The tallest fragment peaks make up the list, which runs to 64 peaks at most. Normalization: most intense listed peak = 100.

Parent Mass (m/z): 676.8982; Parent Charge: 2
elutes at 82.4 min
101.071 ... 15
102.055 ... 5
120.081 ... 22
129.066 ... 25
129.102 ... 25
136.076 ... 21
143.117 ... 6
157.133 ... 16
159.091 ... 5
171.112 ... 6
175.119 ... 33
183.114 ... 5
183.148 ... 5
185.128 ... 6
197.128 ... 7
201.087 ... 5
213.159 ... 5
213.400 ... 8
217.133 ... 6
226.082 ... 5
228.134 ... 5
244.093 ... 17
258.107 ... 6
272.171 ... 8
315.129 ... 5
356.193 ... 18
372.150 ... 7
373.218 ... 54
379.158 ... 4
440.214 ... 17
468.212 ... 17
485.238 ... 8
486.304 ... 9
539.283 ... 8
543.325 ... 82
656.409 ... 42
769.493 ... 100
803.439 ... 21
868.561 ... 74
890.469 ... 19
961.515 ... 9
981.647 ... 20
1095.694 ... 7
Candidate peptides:
  GAENLVLLGIPTR | 80%
  GAENIVLLGIPTR | 15%
The sequence fits with Ile and with Leu.
Measured neutral mass: 1351.782 Da
Interpreted peaks (best match): 101.071 a2; 102.055 Imm-E; 129.066 b2; 143.117 LG-CO internal; 171.112 LG internal; 175.119 y1; 201.087 AE internal; 213.159 LV internal; 226.082 EN-H2O internal; 228.134 NL internal; 244.093 EN internal; 258.107 b3; 315.129 AEN internal; 356.193 y3-NH3; 372.150 b4; 373.218 y3; 468.212 b5-NH3; 485.238 b5; 486.304 y4; 543.325 y5; 656.409 y6; 769.493 y7; 868.561 y8; 981.647 y9; 1095.694 y10

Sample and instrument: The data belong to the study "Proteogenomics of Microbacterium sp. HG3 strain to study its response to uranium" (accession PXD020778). The sample comes from Microbacterium sp. The sample: strain: HG3. Protease: trypsin. Data acquired on Q Exactive HF.